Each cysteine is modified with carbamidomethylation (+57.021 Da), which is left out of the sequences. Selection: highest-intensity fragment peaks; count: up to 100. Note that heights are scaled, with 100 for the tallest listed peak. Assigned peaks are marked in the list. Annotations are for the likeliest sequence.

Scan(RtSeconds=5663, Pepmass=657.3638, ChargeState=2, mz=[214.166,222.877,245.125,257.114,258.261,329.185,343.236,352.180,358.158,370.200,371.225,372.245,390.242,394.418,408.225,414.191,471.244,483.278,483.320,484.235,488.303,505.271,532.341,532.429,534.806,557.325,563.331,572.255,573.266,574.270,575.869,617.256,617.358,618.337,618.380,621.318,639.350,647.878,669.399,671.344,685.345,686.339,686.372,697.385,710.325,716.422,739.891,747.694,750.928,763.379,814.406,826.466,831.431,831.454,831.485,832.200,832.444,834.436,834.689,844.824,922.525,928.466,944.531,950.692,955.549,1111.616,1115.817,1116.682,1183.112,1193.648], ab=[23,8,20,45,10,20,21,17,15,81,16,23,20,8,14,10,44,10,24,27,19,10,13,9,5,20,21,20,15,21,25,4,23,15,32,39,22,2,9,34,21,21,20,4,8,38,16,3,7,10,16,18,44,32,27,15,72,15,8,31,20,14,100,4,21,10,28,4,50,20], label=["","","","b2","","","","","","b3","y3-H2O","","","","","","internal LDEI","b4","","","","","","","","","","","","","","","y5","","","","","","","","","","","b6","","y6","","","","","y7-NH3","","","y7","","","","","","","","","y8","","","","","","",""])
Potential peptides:
* [+27.9949]-LDILDVLDEIK (very likely, 85%)
* something unlisted (long shot, 15%)
Elemental formula: C59H100N12O21 | Calculated mass: 1312.7126 Da | Bonds covered: 5 of 10 | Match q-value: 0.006 | Measured neutral mass: 1312.713 Da

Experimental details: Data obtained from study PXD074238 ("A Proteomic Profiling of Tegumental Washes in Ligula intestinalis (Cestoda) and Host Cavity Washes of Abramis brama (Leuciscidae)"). Experimental condition: extract: PBS wash with protease inhibitors. For digestion, trypsin was used. Tandem mass spectra were obtained on timsTOF Pro.